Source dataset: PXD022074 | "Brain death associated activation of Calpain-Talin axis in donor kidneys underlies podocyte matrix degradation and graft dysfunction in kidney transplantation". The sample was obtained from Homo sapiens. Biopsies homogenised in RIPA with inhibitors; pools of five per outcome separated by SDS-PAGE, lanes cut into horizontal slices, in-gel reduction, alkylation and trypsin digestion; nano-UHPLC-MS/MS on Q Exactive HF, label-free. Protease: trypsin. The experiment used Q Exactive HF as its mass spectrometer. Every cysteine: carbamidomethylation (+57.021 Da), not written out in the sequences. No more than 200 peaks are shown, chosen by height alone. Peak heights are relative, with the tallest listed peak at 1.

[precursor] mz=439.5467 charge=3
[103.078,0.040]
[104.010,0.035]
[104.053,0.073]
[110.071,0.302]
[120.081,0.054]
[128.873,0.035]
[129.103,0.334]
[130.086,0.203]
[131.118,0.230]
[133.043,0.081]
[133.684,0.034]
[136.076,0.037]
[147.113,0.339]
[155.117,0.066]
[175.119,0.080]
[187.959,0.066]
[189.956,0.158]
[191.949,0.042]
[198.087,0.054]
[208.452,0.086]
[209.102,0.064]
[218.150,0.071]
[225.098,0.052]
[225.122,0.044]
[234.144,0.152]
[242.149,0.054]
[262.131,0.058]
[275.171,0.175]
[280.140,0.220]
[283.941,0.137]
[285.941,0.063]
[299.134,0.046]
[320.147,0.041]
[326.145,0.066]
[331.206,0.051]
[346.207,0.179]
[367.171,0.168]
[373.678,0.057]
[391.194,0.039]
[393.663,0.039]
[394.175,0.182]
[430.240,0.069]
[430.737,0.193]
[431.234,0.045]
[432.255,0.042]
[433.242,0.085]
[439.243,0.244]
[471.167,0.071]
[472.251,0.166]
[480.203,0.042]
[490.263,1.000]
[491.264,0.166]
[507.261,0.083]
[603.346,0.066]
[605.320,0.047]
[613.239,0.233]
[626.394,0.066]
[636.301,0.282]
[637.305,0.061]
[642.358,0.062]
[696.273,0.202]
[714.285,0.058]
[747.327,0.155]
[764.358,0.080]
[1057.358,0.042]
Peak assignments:
ion	m/z
y1	147.113
y2	218.150
y3	275.171
y4	346.207
y5	433.242
y6	490.263
y7	603.346
b3	280.140
b4	367.171
b6	613.239
b7	714.285
y1-H2O	129.103
y1-NH3	130.086
y6-H2O	472.251
b3-H2O	262.131
b5-H2O	480.203
b7-H2O	696.273
int AH	209.102
int HS	225.098
int HSMD	471.167
M immonium	104.053
H immonium	110.071
y6 iso1	491.264
Possible peptides: {"AAHSMDTLGSAGAK": "99%"}
Precursor error: -0.6 ppm; Share of listed intensity explained: 55%; Cleavages seen: 10 of 13; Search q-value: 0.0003; Protein match: Acyl-CoA dehydrogenase family member 11 (ACAD11, Q709F0); Organism: Homo sapiens